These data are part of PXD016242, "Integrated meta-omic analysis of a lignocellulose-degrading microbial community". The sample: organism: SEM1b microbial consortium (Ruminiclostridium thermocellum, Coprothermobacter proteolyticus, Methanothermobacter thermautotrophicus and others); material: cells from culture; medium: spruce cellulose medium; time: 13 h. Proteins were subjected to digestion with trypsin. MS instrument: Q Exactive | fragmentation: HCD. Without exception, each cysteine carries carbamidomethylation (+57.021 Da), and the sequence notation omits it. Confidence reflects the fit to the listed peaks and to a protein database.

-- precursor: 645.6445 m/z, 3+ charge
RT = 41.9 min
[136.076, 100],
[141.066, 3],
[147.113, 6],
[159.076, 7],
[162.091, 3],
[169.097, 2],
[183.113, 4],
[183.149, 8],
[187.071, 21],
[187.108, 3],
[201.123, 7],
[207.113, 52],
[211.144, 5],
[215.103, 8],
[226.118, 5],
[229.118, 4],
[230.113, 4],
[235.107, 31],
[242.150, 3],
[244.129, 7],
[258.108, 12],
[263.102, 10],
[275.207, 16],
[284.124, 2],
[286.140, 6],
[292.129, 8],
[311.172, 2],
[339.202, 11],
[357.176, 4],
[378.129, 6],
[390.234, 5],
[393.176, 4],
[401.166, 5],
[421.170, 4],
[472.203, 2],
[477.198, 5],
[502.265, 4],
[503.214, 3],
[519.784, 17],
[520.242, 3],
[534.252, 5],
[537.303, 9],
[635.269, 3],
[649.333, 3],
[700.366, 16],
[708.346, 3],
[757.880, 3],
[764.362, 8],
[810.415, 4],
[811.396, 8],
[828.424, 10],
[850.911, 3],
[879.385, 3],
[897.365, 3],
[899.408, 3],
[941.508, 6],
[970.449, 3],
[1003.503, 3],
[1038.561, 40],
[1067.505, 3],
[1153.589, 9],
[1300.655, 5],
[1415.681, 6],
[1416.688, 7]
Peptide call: YAGEVDFDPLQYFDKK 99%
Molecular formula: C91H127N19O28; Matched intensity: 91%; Cleavages seen: 14 of 15; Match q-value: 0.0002; Taxon: Coprothermobacter proteolyticus; Order not fixed by the main ion series: Y1-A2
Peak assignments: imm. Y = 136.076 | y1 = 147.113 | int. GE-CO = 159.076 | int. PL-CO = 183.149 | int. GE = 187.071 | y3-NH3^2+ = 187.108 | int. EV-CO = 201.123 | a2 = 207.113 | int. PL = 211.144 | int. VD = 215.103 | int. EV = 229.118 | b2 = 235.107 | int. LQ = 242.150 | int. DK = 244.129 | int. AGE = 258.108 | int. DF = 263.102 | y2 = 275.207 | int. GEV = 286.140 | b3 = 292.129 | int. PLQ = 339.202 | int. AGEV = 357.176 | int. DFD = 378.129 | y3 = 390.234 | a4 = 393.176 | int. GEVD = 401.166 | b4 = 421.170 | int. VDFD = 477.198 | int. PLQY = 502.265 | y8^2+ = 519.784 | b5 = 520.242 | y4 = 537.303 | b6 = 635.269 | int. PLQYF = 649.333 | y5 = 700.366 | y11^2+ = 708.346 | y12^2+ = 757.880 | int. PLQYFD = 764.362 | y6-H2O = 810.415 | y6-NH3 = 811.396 | y6 = 828.424 | y14^2+ = 850.911 | b8 = 897.365 | y7 = 941.508 | y8 = 1038.561 | y9 = 1153.589 | y10 = 1300.655 | y11 = 1415.681 | y11 iso1 = 1416.688